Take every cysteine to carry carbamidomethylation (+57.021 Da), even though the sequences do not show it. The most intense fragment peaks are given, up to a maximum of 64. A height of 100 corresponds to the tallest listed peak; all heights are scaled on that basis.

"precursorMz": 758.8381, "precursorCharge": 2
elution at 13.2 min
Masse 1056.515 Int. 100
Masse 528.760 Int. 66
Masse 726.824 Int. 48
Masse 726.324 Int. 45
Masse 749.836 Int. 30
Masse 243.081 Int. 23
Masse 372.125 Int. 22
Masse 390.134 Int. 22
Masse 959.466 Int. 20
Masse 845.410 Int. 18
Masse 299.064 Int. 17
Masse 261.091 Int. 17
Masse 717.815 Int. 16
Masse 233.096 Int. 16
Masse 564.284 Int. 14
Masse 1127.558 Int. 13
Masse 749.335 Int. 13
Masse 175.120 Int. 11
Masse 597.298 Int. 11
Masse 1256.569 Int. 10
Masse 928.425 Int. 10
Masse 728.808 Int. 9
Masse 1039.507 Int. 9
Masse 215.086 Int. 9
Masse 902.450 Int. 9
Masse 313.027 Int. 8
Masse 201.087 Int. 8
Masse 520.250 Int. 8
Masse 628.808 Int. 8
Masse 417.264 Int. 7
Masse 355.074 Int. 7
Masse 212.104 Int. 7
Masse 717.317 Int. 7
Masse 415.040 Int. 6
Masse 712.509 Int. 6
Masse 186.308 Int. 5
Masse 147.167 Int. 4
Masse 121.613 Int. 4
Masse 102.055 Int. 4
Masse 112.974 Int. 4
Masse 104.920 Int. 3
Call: EMEAPGGPSEDRGGK (99%)
Mass error: -0.5 ppm
Explained intensity: 64%
Observed mass: 1515.662 Da
Order taken from the database: E1-M2, P8-D11, R12-K15
Identified fragments: a1 102.055, internal EA 201.087, internal PGG 212.104, a2 233.096, b2-H2O 243.081, b2 261.091, b3-H2O 372.125, b3 390.134, y4 417.264, y11-NH3++ 520.250, y11++ 528.760, y12++ 564.284, y13++ 628.808, parent-H2O++ 749.836, y8 845.410, y9 902.450, y10 959.466, y11-NH3 1039.507, y11 1056.515, y12 1127.558, y13 1256.569

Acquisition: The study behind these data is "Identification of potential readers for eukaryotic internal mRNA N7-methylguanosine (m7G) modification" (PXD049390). The analysed material came from Homo sapiens. Sample conditions: strain: HepG2; material: cell lysate; extract: biotinylated RNA probe streptavidin pull-down; fraction: gel band 02. Proteins were subjected to digestion with trypsin. Acquired on Orbitrap Fusion Lumos.